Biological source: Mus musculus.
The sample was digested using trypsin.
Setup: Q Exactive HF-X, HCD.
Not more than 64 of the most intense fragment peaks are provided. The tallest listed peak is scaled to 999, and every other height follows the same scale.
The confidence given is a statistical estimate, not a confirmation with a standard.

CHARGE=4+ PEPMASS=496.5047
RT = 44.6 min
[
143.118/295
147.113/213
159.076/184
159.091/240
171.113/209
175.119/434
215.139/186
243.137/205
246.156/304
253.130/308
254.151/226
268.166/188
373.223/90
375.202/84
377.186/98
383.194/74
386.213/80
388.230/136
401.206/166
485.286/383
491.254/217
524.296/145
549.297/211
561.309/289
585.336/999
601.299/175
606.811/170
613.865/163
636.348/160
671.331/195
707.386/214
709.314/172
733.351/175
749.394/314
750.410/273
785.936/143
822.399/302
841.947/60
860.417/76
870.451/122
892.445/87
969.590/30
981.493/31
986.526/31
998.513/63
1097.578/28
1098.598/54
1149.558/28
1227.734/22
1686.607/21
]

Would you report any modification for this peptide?
Modifications to report: none.

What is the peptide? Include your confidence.
ASLELQEDVQEMHAVRK [confident]

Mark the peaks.
254.151 [b3-H2O+], 491.254 [y8-NH3++], 147.113 [y1+], 549.297 [y9++], 671.331 [y11++], 159.076 [b2+], 606.811 [y10++], 401.206 [b4+], 870.451 [y7+], 383.194 [b4-H2O+], 998.513 [y8+], 981.493 [y8-NH3+], 1097.578 [y9+]

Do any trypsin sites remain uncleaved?
Missed cleavages: 1; C-terminal to R16.

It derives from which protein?
5-aminolevulinate synthase, non-specific, mitochondrial (Alas1, Q8VC19), residues 128 to 144.

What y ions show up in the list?
y1, y7, y8, y9, y10 and y11.